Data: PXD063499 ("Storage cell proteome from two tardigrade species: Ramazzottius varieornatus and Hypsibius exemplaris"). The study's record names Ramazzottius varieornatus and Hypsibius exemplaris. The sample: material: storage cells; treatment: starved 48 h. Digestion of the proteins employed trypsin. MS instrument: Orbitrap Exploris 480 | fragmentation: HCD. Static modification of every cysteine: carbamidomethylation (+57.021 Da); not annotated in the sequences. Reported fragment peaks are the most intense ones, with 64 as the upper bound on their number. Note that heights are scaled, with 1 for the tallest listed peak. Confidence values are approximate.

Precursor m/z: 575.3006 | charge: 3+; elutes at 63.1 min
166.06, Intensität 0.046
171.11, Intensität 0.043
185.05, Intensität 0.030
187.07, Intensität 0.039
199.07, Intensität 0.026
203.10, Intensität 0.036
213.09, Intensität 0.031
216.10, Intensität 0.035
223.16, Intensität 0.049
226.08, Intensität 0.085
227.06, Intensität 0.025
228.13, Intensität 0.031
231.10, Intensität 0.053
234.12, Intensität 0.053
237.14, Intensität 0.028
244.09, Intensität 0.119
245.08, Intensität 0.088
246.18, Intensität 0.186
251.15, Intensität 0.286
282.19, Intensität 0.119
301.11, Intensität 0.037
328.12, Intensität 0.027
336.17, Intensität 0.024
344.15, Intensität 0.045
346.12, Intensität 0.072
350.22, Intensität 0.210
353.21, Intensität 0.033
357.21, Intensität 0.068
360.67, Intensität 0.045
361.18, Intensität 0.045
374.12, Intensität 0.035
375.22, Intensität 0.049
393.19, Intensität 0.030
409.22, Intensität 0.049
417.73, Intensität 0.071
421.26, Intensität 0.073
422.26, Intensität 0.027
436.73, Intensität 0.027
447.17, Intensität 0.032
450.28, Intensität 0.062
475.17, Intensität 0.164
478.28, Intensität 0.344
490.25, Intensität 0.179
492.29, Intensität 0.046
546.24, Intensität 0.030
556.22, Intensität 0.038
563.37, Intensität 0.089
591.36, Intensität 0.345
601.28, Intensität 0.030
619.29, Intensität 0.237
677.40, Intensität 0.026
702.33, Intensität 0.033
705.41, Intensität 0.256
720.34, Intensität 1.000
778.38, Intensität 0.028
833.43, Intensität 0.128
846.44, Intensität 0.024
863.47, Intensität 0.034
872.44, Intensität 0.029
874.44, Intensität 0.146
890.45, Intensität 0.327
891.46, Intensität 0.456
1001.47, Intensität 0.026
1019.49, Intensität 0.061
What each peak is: 246.18 y2; 375.22 y3; 490.25 y4; 619.29 y5; 720.34 y6; 360.67 y6 2+; 833.43 y7; 890.45 y8; 1019.49 y9; 251.15 b2; 350.22 b3; 421.26 b4; 478.28 b5; 591.36 b6; 705.41 b7; 353.21 b7 2+; 417.73 b8 2+; 891.46 b9; 357.21 y3-H2O; 601.28 y5-H2O; 702.33 y6-H2O; 872.44 y8-H2O; 436.73 y8-H2O 2+; 1001.47 y9-H2O; 409.22 b8-NH3 2+; 874.44 b9-NH3; 223.16 a2; 450.28 a5; 563.37 a6; 863.47 a9; 171.11 int. VA; 187.07 int. EG; 203.10 int. TE-CO; 213.09 int. TE-H2O; 216.10 int. NE-CO; 226.08 int. NE-H2O; 227.06 int. ED-H2O; 228.13 int. IN; 231.10 int. TE; 237.14 int. HV; 244.09 int. NE; 245.08 int. ED; 301.11 int. NEG; 328.12 int. TED-H2O; 344.15 int. DEV; 346.12 int. TED; 374.12 int. EDE; 475.17 int. TEDE
Best hit: LHVAGINEGITEDEVK
P(correct): 99%
Chemical formula: C74H122N20O27
Monoisotopic mass: 1722.8788 Da
Intensity explained: 90%
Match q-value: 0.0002
Taxon: Ramazzottius varieornatus
Order taken from the database: L1-H2, V15-K16